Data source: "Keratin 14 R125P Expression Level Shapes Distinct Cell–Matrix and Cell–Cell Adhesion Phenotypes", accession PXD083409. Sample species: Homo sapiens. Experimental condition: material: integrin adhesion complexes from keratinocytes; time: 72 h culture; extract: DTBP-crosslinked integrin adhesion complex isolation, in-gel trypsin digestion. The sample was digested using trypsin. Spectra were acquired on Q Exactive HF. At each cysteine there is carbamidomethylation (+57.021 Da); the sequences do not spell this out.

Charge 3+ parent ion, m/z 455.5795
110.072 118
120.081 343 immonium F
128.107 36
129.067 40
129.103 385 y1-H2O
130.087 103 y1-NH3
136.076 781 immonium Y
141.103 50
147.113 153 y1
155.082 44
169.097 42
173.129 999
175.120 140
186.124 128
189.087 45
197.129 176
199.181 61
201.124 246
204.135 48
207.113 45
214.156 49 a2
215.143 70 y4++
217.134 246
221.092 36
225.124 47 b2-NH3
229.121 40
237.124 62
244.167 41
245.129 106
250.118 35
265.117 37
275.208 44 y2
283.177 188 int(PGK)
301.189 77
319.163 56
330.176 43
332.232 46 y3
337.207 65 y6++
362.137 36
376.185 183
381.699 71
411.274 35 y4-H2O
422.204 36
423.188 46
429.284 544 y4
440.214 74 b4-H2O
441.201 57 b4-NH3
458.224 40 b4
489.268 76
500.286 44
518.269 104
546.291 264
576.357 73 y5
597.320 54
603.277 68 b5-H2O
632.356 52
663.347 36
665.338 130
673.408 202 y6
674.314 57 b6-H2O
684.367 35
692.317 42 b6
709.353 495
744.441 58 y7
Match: QLDTYAPFPGKK
Match confidence: secure, 99%
Calculated monoisotopic mass: 1363.7136 Da
Mass error: +2.2 ppm
Intensity explained: 43%
Bonds covered: 8 of 11
Source protein: Nuclear pore complex protein Nup205 (NUP205, Q92621)